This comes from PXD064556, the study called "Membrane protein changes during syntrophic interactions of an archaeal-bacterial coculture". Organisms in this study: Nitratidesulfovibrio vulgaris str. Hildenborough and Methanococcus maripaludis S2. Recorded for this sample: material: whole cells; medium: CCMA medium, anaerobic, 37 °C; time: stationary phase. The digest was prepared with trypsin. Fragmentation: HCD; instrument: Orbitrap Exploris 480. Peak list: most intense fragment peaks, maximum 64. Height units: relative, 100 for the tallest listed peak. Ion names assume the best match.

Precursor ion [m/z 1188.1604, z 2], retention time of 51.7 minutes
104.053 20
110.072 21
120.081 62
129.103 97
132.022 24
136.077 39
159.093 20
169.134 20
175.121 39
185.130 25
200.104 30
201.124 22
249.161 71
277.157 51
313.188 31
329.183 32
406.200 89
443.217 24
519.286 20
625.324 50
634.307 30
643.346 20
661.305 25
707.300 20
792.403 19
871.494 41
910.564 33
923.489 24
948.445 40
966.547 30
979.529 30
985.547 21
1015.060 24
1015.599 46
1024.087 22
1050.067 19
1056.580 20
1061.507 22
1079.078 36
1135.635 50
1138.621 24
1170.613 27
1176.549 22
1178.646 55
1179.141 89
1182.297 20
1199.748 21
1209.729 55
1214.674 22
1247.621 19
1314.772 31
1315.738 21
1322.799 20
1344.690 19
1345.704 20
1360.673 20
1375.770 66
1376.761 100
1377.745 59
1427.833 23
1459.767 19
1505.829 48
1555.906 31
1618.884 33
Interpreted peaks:
ion	m/z
y9	1015.599
y11 +AI	1199.748
y12 +D	1314.772
y13 +I	1427.833
y15 +GA	1555.906
y17^2 +GE	871.494
y19^2 +LD	985.547
y20^2 +E	1050.067
b2 +YI	277.157
b3 +E	406.200
b4 +L	519.286
b5 +D	634.307
b9	948.445
b10 +I	1061.507
b11 +D	1176.549
b13 +AI	1360.673
b18^2	979.529
b19^2 +A	1015.060
b20^2 +Q	1079.078
b21^2 +L	1135.635
y2-H2O	201.124
y3-H2O	329.183
a2	249.161
p-H2O^2	1179.141
int AI	185.130
int AQ	200.104
int LAQ	313.188
immonium Y	136.077
Match: YIELDGEGAIDAIKDKLLAQLS (confidence 90%)
Mods: none
Monoisotopic mass: 2374.2632 Da
Error: +18.1 ppm
Intensity explained: 45%
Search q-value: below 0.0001
Protein's organism: Nitratidesulfovibrio vulgaris
Neutral mass: 2374.306 Da